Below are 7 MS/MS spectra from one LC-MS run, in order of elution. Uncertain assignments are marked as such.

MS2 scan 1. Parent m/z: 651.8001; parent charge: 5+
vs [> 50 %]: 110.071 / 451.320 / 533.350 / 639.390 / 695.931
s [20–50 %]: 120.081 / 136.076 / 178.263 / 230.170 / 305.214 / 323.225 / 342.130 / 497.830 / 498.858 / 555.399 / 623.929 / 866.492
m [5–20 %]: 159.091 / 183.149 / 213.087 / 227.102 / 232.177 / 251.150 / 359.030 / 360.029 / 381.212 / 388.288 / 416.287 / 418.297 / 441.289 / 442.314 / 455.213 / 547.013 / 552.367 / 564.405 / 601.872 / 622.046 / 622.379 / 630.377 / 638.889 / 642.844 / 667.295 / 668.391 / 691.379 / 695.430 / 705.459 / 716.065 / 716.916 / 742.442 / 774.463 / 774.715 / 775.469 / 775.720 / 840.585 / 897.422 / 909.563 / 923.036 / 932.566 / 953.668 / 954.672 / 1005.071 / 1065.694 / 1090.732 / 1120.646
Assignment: [+304.2071]-SK[+304.2071]GLAPDLPEDLYHLIK[+304.2071]K[+304.2071] via the M+1 peak (0.99)
Calculated mass: 3252.9592 Da
Observed mass: 3253.964 Da (M+1 peak)
Stretches of unproven order: S1-G3, P6-D7, P9-D11
Fragment assignments: 110.071 = imm(H) | 136.076 = imm(Y) | 213.087 = internal PD | 227.102 = internal PE | 251.150 = internal HL | 305.214 = cleaved tag | 342.130 = internal PED | 416.287 = y(5)+++ | 441.289 = b(3)++ | 442.314 = y(2)++ | 451.320 = y(1) | 455.213 = internal DLPE | 497.830 = b(4)++ | 498.858 = y(3)++ | 533.350 = b(5)++ | 555.399 = y(4)++ | 622.046 = y(10)+++ | 622.379 = y(10)+++ isotope | 623.929 = y(5)++ | 639.390 = b(7)++ | 667.295 = internal PDLPED | 695.931 = b(8)++ | 705.459 = y(6)++ | 866.492 = b(11)++ | 923.036 = b(12)++ | 932.566 = y(10)++ | 1065.694 = b(5)

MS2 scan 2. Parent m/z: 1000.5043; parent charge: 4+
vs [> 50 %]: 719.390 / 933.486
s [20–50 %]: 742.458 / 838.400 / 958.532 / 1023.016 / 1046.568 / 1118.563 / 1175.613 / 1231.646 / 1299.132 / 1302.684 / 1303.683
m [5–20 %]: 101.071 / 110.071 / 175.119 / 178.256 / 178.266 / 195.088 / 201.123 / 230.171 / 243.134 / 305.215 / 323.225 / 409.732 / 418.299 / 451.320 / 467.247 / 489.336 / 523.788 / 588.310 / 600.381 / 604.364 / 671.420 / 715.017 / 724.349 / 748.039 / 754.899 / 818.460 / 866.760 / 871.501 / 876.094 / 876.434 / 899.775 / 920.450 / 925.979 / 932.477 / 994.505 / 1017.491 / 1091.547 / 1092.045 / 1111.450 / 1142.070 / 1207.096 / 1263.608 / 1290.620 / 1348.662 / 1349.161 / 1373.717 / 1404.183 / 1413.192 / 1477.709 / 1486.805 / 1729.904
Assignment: no peptide assigned
Observed mass: 3997.988 Da

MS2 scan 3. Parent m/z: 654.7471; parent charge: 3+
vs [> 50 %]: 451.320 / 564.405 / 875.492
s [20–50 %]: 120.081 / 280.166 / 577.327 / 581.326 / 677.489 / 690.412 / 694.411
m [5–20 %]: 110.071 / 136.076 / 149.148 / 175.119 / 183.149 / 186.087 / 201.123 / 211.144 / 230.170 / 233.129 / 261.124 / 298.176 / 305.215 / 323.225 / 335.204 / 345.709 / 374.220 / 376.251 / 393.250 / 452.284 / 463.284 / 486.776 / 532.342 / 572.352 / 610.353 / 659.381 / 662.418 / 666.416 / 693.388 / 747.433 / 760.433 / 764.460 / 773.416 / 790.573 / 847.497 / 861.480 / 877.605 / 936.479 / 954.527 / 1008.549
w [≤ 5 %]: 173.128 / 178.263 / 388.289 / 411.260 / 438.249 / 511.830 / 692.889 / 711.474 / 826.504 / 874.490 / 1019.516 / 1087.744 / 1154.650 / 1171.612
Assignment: [+304.2071]-ASGGIGQPLSLLLK[+304.2071] (0.99)
Calculated mass: 1961.2170 Da
Mass error: +1.2 ppm
Observed mass: 1961.219 Da
Stretches of unproven order: P8-L9
Fragment assignments: 173.128 = internal LS-CO | 183.149 = internal PL-CO | 186.087 = internal GQ | 201.123 = internal LS | 211.144 = internal PL | 280.166 = internal PLS-H2O | 298.176 = internal PLS | 305.215 = cleaved tag | 376.251 = b(1) | 411.260 = internal PLSL | 451.320 = y(1) | 463.284 = b(2) | 564.405 = y(2) | 577.327 = b(4) | 662.418 = a(5) | 677.489 = y(3) | 690.412 = b(5) | 747.433 = b(6) | 790.573 = y(4) | 847.497 = a(7) | 875.492 = b(7) | 877.605 = y(5) | 954.527 = b(8)-H2O | 1087.744 = y(7) | 1154.650 = b(10)-H2O

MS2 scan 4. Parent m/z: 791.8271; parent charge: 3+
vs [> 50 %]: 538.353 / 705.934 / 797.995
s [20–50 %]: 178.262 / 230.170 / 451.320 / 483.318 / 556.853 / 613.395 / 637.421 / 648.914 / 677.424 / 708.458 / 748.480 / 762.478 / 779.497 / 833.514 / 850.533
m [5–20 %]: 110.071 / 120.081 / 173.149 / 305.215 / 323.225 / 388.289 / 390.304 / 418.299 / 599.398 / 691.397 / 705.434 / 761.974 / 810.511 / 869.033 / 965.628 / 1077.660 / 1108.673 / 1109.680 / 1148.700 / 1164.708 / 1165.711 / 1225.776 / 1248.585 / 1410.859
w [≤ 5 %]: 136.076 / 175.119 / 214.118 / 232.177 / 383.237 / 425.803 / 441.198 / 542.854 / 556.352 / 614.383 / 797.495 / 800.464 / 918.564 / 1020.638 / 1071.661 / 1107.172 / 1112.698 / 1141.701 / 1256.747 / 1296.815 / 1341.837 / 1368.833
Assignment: [+304.2071]-LK[+304.2071]DFLAGGIAAAVSK[+304.2071] (0.99)
Calculated mass: 2372.4613 Da
Mass error: -0.8 ppm
Observed mass: 2372.459 Da
Stretches of unproven order: none
Fragment assignments: 120.081 = imm(F) | 214.118 = internal AAA | 305.215 = cleaved tag | 390.304 = a(1) | 418.299 = b(1) | 425.803 = b(2)++ | 451.320 = y(1) | 483.318 = b(3)++ | 538.353 = y(2) | 556.853 = b(4)++ | 613.395 = b(5)++ | 637.421 = y(3) | 648.914 = b(6)++ | 677.424 = b(7)++ | 705.934 = b(8)++ | 708.458 = y(4) | 762.478 = b(9)++ | 779.497 = y(5) | 797.995 = b(10)++ | 833.514 = b(11)++ | 850.533 = y(6) | 869.033 = b(12)++ | 918.564 = b(13)++ | 965.628 = b(3) | 1020.638 = y(8) | 1077.660 = y(9) | 1112.698 = b(4) | 1148.700 = y(10) | 1225.776 = b(5) | 1296.815 = b(6) | 1410.859 = b(8)

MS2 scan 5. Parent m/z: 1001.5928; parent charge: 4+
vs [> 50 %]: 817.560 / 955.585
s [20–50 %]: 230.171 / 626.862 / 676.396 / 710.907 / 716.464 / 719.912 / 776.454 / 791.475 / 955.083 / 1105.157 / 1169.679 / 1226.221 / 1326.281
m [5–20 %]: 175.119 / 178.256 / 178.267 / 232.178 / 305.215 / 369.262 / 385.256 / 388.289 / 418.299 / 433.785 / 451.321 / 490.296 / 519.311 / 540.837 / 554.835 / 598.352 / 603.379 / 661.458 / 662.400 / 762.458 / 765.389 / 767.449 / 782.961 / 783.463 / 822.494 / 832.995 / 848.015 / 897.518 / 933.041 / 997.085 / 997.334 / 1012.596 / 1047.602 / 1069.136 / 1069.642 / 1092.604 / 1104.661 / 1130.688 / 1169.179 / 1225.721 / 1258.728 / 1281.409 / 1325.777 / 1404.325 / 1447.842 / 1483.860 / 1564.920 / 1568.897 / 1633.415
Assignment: [+304.2071]-K[+304.2071]EGNASGVSLLEALDTILPPTRPTDK[+304.2071]PLR via the M+2 peak (0.99)
Calculated mass: 4000.3143 Da
Observed mass: 4002.342 Da (M+2 peak)
Stretches of unproven order: G3-N4, P19-R22, P23-D25, P27-L28
Fragment assignments: 175.119 = y(1) | 305.215 = cleaved tag | 369.262 = b(1)++ | 385.256 = y(3) | 433.785 = b(2)++ | 519.311 = b(4)++ | 554.835 = b(5)++ | 598.352 = b(6)++ | 603.379 = y(13)+++ | 626.862 = b(7)++ | 676.396 = b(8)++ | 710.907 = b(9)-H2O++ | 719.912 = b(9)++ | 767.449 = b(10)-H2O++ | 776.454 = b(10)++ | 782.961 = y(11)-NH3++ | 783.463 = y(11)-NH3++ isotope | 791.475 = y(11)++ | 817.560 = y(4) | 832.995 = b(11)++ | 848.015 = y(12)++ | 897.518 = b(12)++ | 933.041 = b(13)++ | 955.083 = y(14)++ | 955.585 = y(14)++ isotope | 1012.596 = y(15)++ | 1069.136 = y(16)++ | 1069.642 = y(16)++ isotope | 1104.661 = y(17)++ | 1105.157 = y(17)++ isotope | 1130.688 = y(7) | 1169.179 = y(18)++ | 1169.679 = y(18)++ isotope | 1225.721 = y(19)++ | 1226.221 = y(19)++ isotope | 1325.777 = y(21)++ | 1326.281 = y(21)++ isotope | 1564.920 = y(11)-NH3

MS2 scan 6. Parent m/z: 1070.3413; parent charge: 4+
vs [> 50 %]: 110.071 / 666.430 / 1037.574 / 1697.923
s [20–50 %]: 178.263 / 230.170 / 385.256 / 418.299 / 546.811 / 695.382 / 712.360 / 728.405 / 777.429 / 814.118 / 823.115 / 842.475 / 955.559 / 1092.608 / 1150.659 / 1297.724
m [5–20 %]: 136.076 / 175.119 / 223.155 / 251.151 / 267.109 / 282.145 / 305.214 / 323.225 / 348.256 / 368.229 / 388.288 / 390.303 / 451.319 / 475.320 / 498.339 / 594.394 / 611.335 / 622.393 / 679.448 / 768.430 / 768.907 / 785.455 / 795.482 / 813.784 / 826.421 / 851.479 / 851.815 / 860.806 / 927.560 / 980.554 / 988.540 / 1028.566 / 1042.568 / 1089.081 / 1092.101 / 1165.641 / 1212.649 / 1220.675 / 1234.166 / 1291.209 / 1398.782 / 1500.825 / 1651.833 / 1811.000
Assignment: [+304.2071]-LGFYGLHESDLDK[+304.2071]VFHLPTTTFIGGQEPALPLR via the M+1 peak (0.99)
Calculated mass: 4276.3182 Da
Observed mass: 4277.336 Da (M+1 peak)
Stretches of unproven order: S9-D10, P18-T20, G25-Q26, P28-A29, P31-L32
Fragment assignments: 110.071 = imm(H) | 136.076 = imm(Y) | 175.119 = y(1) | 223.155 = internal LH-CO | 251.151 = internal LH | 267.109 = internal HE | 305.214 = cleaved tag | 368.229 = y(3)-NH3 | 385.256 = y(3) | 390.303 = a(1) | 418.299 = b(1) | 475.320 = b(2) | 498.339 = y(4) | 546.811 = b(7)++ | 594.394 = a(3) | 611.335 = b(8)++ | 622.393 = b(3) | 666.430 = y(6) | 679.448 = internal K[+304.2071]VF | 695.382 = b(13)+++ | 712.360 = b(10)++ | 728.405 = b(14)+++ | 768.907 = b(11)++ | 777.429 = b(15)+++ | 785.455 = b(4) | 795.482 = y(7) | 823.115 = b(16)+++ | 826.421 = b(12)++ | 842.475 = b(5) | 860.806 = b(17)+++ | 927.560 = a(6) | 955.559 = b(6) | 980.554 = y(9) | 1037.574 = y(10) | 1042.568 = b(13)++ | 1089.081 = y(20)-NH3++ | 1092.101 = b(14)++ | 1092.608 = b(7) | 1150.659 = y(11) | 1165.641 = b(15)++ | 1234.166 = b(16)++ | 1297.724 = y(12) | 1398.782 = y(13) | 1651.833 = b(12) | 1697.923 = y(16) | 1811.000 = y(17)

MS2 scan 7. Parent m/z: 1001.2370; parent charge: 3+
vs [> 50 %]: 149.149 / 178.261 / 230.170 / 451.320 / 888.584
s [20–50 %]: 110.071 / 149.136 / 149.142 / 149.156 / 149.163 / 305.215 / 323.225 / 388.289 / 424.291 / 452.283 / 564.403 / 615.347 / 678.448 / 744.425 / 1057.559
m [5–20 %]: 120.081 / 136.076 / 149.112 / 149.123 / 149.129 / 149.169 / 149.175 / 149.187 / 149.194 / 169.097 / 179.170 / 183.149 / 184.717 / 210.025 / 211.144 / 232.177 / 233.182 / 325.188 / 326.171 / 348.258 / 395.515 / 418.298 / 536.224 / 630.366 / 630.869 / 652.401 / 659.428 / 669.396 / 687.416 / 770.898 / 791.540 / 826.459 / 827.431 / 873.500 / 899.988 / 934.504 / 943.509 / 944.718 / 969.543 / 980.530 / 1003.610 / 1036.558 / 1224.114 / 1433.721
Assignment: [+304.2071]-FYPDK[+304.2071]IDYFSLDPLNIK[+304.2071] via the M+1 peak (0.99)
Calculated mass: 2999.6830 Da
Observed mass: 3000.689 Da (M+1 peak)
Stretches of unproven order: P3-D4, I6-D7, Y8-L11
Fragment assignments: 120.081 = imm(F) | 136.076 = imm(Y) | 305.215 = cleaved tag | 325.188 = internal PLN | 326.171 = internal LDP | 424.291 = a(1) | 451.320 = y(1) | 452.283 = b(1) | 564.403 = y(2) | 615.347 = b(2) | 630.366 = b(5)++ | 630.869 = b(5)++ isotope | 678.448 = y(3) | 744.425 = b(7)++ | 791.540 = y(4) | 827.431 = b(4) | 873.500 = internal PDK[+304.2071]ID | 888.584 = y(5) | 1003.610 = y(6) | 1036.558 = internal PDK[+304.2071]IDY

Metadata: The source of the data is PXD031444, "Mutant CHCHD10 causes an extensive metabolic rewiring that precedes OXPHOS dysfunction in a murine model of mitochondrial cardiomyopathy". Sample origin: Mus musculus. Enzyme: trypsin. Instrument: Orbitrap Fusion Lumos; fragmentation: HCD.